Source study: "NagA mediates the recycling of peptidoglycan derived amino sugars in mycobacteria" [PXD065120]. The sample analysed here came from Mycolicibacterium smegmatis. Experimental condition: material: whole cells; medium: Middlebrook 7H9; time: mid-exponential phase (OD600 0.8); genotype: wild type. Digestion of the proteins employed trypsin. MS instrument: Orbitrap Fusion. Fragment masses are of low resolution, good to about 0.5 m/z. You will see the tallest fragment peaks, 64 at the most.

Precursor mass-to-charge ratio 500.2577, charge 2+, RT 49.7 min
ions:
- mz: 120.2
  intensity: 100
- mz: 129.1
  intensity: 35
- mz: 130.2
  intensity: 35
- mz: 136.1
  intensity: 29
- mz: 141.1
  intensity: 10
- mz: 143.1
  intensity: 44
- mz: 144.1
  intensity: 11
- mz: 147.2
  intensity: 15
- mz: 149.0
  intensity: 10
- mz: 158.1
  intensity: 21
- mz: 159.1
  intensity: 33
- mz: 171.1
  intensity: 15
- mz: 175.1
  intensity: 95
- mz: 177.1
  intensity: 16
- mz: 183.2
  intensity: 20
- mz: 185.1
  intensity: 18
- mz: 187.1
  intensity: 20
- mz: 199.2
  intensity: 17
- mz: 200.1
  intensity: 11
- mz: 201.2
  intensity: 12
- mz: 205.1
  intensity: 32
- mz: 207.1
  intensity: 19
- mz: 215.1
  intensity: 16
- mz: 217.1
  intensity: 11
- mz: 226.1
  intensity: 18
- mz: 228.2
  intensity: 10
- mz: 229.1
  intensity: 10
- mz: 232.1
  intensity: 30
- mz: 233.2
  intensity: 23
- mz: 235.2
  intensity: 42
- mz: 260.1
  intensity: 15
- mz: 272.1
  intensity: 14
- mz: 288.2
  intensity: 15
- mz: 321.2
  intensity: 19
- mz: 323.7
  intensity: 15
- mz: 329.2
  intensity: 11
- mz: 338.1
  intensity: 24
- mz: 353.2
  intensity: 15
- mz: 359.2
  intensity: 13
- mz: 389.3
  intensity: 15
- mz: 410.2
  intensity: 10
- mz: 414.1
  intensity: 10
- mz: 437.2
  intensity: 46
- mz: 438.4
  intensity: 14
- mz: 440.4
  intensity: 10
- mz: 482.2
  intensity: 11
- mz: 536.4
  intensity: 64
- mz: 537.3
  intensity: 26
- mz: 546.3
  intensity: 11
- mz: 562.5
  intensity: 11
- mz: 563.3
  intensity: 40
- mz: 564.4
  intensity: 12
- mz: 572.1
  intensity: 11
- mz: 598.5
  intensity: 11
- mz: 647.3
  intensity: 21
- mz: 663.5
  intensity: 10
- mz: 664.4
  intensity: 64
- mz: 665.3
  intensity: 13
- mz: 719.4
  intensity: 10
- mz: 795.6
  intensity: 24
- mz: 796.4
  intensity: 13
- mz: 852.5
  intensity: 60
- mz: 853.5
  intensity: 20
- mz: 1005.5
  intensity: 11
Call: FGMQVVYR [99%]
PTMs: none
Precursor mass error: +0.1 ppm
Share of listed intensity explained: 47%
Bond coverage: 7 of 7
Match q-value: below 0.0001
From protein: Coproporphyrinogen III oxidase (hemY, I7FCD0)
Location: 153-160
Taxon: Mycolicibacterium smegmatis
Neutral mass: 998.501 Da
Order not fixed by the main ion series: none
Ion assignments: [(175.1, "y1"), (338.1, "y2"), (437.2, "y3"), (536.4, "y4"), (664.4, "y5"), (795.6, "y6"), (852.5, "y7"), (205.1, "b2"), (563.3, "b5"), (158.1, "y1-NH3"), (321.2, "y2-NH3"), (647.3, "y5-NH3"), (187.1, "b2-H2O"), (546.3, "b5-NH3"), (177.1, "a2"), (136.1, "Y immonium"), (438.4, "y3 iso1"), (537.3, "y4 iso1"), (564.4, "b5 iso1"), (665.3, "y5 iso1"), (796.4, "y6 iso1"), (853.5, "y7 iso1")]